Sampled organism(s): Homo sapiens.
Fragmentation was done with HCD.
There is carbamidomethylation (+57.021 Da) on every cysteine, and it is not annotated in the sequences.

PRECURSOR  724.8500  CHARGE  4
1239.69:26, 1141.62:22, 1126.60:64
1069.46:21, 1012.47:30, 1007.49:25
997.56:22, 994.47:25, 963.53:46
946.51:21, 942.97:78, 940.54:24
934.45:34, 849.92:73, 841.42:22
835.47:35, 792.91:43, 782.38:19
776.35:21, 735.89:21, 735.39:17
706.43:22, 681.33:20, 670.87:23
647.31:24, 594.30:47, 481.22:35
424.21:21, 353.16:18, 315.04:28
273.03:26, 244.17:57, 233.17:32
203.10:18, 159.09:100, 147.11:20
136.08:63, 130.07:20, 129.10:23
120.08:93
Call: TNHQLSTTEWNDETLYQEFNGLKK
ID confidence: fairly high, 90%
Calculated mass: 2895.3675 Da | Bond coverage: 17 of 23 | Protein's organism: Homo sapiens | Observed mass: 2895.371 Da
Assigned peaks:
  120.08 F immonium
  129.10 y1-H2O
  136.08 Y immonium
  147.11 y1
  159.09 W immonium
  203.10 internal-TT
  353.16 b3
  481.22 b4
  594.30 b5
  670.87 y11 2+
  681.33 b6
  706.43 y6
  735.39 y12 2+
  735.89 y12 2+ isotope
  782.38 b7
  792.91 y13 2+
  835.47 y7
  841.42 y14-NH3 2+
  849.92 y14 2+
  934.45 y15-NH3 2+
  942.97 y15 2+
  946.51 y8-NH3
  963.53 y8
  994.47 b9-H2O
  1007.49 y16 2+
  1012.47 b9
  1126.60 y9
  1239.69 y10